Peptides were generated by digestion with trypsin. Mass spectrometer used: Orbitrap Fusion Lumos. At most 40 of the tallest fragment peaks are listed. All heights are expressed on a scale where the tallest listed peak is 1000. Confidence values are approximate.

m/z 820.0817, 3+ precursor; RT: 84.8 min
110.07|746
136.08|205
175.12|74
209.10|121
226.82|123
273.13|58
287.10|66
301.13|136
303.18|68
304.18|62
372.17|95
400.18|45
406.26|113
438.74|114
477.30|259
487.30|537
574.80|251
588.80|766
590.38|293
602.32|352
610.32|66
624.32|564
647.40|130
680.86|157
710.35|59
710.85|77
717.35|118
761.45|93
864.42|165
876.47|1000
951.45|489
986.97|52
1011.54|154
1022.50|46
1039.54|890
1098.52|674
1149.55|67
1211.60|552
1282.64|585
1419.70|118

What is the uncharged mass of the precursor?
From (m/z − 1.00728) × 3 we get 2457.223 Da.

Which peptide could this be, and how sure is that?
(tmtpro)-TALGNDYHALFSFDDALAGR
Match confidence: 99%
Close rivals: -

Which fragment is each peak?
876.47: b6
1039.54: b7
588.80: b8(2+)
110.07: imm H
1098.52: y10
1282.64: y12
624.32: b9(2+)
1211.60: y11
487.30: y5
951.45: y9
602.32: y6
590.38: b3
477.30: b2
136.08: imm Y
864.42: y8
680.86: b10(2+)
1011.54: a7
301.13: internal-YH
647.40: b4
209.10: internal-HA
717.35: y7
1419.70: y13
406.26: b1
372.17: internal-YHA
761.45: b5
710.85: y13(2+)+i
175.12: y1
303.18: y3
287.10: internal-GND
710.35: y13(2+)
273.13: internal-YH-28
400.18: internal-LGND

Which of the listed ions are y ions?
y1, y3, y5, y6, y7, y8, y9, y10, y11, y12 and y13.